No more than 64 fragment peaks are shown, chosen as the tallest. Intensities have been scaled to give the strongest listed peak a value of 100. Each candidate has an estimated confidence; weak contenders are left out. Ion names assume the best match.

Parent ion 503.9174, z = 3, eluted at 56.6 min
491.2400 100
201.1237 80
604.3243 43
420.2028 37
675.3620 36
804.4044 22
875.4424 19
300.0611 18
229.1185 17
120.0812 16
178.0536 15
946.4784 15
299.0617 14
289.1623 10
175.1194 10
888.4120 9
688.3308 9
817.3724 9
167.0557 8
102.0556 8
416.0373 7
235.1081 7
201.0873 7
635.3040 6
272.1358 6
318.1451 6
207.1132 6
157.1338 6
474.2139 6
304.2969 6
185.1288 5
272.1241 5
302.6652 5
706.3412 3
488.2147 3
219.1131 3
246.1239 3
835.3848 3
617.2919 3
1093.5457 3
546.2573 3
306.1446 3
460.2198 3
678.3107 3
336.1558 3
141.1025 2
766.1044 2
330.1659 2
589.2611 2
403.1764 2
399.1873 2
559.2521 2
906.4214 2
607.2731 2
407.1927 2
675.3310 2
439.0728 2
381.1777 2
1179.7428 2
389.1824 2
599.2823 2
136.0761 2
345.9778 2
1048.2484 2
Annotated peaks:
102.06  immonium E
120.08  immonium F
157.13  AI-CO internal
175.12  y1
185.13  AI internal
201.09  AE internal
201.12  a2
207.11  SF-CO internal
219.11  FA internal
229.12  b2
235.11  SF internal
246.12  y4++
272.12  AAE internal
272.14  y2-NH3
289.16  y2
302.67  y5++
306.14  SFA internal
318.15  TSF-H2O internal
330.17  b3
336.16  TSF internal
399.19  b4-H2O
403.18  y3-NH3
407.19  TSFA internal
420.20  y3
474.21  y4-NH3
491.24  y4
546.26  b5-H2O
604.32  y5
617.29  b6-H2O
635.30  b6
675.36  y6
688.33  b7-H2O
706.34  b7
804.40  y7
817.37  b8-H2O
835.38  b8
875.44  y8
888.41  b9-H2O
906.42  b9
946.48  y9
1093.55  y10
Best hit: DLTSFAAEAIAMNR (0.99)
Formula: C64H104N18O22S; Calculated monoisotopic mass: 1508.7293 Da; Mass error: +0.7 ppm; Order not fixed by the main ion series: D1-L2

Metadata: The sample derives from Homo sapiens. Sample details: strain: U2OS; material: cells; method: Q Exactive HF; fraction: F5. Proteolytic enzyme: trypsin. Spectra were acquired by HCD fragmentation.